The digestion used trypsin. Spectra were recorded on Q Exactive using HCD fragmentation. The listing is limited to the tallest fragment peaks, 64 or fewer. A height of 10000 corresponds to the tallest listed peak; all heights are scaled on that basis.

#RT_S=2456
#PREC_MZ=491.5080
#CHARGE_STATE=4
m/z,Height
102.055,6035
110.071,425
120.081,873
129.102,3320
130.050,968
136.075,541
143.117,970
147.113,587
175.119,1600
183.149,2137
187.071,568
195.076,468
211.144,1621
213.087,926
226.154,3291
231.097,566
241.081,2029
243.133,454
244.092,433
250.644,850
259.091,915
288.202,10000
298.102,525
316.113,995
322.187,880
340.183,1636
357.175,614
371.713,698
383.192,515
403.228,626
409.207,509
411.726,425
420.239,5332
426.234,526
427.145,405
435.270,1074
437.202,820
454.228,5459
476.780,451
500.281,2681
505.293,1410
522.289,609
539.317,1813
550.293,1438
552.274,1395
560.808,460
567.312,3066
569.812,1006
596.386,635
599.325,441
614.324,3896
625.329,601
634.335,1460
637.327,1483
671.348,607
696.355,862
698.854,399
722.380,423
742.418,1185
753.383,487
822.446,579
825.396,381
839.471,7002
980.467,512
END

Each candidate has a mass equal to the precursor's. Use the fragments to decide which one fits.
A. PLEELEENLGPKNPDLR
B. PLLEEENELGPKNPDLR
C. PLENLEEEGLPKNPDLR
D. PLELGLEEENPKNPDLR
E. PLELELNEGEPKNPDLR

Answer: C

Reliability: confident, 99%
Identified fragments: y2 288.202; y7 839.471; immonium E 102.055; b4 454.228; y7^2 420.239; y5 614.324; internal PK 226.154; b5 567.312; y4 500.281; a2 183.149; internal EE-H2O 241.081; a5 539.317; b3 340.183; b2 211.144; y1 175.119; y11^2 634.335; y9^2 505.293; internal PKNPD 552.274; y6 742.418; y10^2 569.812; internal EEG 316.113; internal PD 213.087; internal EE 259.091; b6 696.355; y4^2 250.644; b4-NH3 437.202; y6^2 371.713; y3 403.228; internal LEN 357.175; y11-H2O^2 625.329; y7-NH3 822.446; internal EG 187.071; internal EE-CO 231.097; a4 426.234; internal EEG-H2O 298.102; y10-H2O^2 560.808; internal LE 243.133; y8^2 476.780; internal EN 244.092; y7-NH3^2 411.726; y12^2 698.854; b7 825.396